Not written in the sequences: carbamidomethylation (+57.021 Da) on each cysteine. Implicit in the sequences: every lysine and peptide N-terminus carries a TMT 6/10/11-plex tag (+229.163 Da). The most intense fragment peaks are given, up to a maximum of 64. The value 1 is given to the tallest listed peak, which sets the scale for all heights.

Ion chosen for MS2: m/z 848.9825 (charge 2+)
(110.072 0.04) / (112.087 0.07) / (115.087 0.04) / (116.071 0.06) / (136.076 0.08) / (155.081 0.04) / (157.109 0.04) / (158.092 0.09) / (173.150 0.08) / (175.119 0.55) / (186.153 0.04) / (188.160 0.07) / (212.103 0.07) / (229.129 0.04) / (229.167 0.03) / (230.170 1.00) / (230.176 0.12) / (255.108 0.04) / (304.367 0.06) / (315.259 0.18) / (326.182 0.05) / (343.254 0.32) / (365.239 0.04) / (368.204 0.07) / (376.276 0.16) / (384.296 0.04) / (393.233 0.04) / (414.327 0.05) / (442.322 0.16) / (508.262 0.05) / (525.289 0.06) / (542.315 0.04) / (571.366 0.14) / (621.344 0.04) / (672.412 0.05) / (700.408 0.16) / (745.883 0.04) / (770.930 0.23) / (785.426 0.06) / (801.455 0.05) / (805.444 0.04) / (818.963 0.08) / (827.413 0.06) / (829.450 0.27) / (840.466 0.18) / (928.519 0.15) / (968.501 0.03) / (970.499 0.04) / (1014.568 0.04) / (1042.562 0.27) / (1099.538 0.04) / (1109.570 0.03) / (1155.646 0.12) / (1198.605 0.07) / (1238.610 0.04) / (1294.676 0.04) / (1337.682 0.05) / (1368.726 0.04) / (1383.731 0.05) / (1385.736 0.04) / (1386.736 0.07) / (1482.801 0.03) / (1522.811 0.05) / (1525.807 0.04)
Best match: LVEEEVNIPNRR
Confidence in the match: 0.99
Elemental formula: C70[13C]4H126N21[15N]O23; Calculated mass: 1695.9471 Da; Precursor mass error: +2.0 ppm; Bond coverage: 9 of 11; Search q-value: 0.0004; From protein: Methionine adenosyltransferase 2 subunit beta (MAT2B, Q9NZL9); Position in protein: 19-30; Species: Homo sapiens; Measured neutral mass: 1695.950 Da; Order taken from the database: P9-R11
What each peak is:
(110.072 0.04) "unassigned" / (112.087 0.07) "R-NH3 immonium" / (115.087 0.04) "unassigned" / (116.071 0.06) "unassigned" / (136.076 0.08) "unassigned" / (155.081 0.04) "unassigned" / (157.109 0.04) "y1-H2O" / (158.092 0.09) "y1-NH3" / (173.150 0.08) "unassigned" / (175.119 0.55) "y1" / (186.153 0.04) "unassigned" / (188.160 0.07) "unassigned" / (212.103 0.07) "int(PN)" / (229.129 0.04) "unassigned" / (229.167 0.03) "unassigned" / (230.170 1.00) "tag ion" / (230.176 0.12) "unassigned" / (255.108 0.04) "unassigned" / (304.367 0.06) "unassigned" / (315.259 0.18) "a1" / (326.182 0.05) "unassigned" / (343.254 0.32) "b1" / (365.239 0.04) "unassigned" / (368.204 0.07) "int(PNR)" / (376.276 0.16) "unassigned" / (384.296 0.04) "unassigned" / (393.233 0.04) "unassigned" / (414.327 0.05) "a2" / (442.322 0.16) "b2" / (508.262 0.05) "unassigned" / (525.289 0.06) "y4-NH3" / (542.315 0.04) "y4" / (571.366 0.14) "b3" / (621.344 0.04) "unassigned" / (672.412 0.05) "a4" / (700.408 0.16) "b4" / (745.883 0.04) "unassigned" / (770.930 0.23) "unassigned" / (785.426 0.06) "unassigned" / (801.455 0.05) "a5" / (805.444 0.04) "unassigned" / (818.963 0.08) "unassigned" / (827.413 0.06) "unassigned" / (829.450 0.27) "b5" / (840.466 0.18) "prec-NH3 2+" / (928.519 0.15) "b6" / (968.501 0.03) "unassigned" / (970.499 0.04) "unassigned" / (1014.568 0.04) "a7" / (1042.562 0.27) "b7" / (1099.538 0.04) "unassigned" / (1109.570 0.03) "y9-NH3" / (1155.646 0.12) "b8" / (1198.605 0.07) "unassigned" / (1238.610 0.04) "y10-NH3" / (1294.676 0.04) "unassigned" / (1337.682 0.05) "y11-NH3" / (1368.726 0.04) "unassigned" / (1383.731 0.05) "unassigned" / (1385.736 0.04) "unassigned" / (1386.736 0.07) "unassigned" / (1482.801 0.03) "unassigned" / (1522.811 0.05) "unassigned" / (1525.807 0.04) "unassigned"

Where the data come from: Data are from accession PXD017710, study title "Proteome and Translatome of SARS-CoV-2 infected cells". The specimen is from Homo sapiens. Sample details: run type: fraction series; material: cells; fraction: 2. Enzyme: trypsin. Fragmentation: HCD; instrument: Q Exactive HF.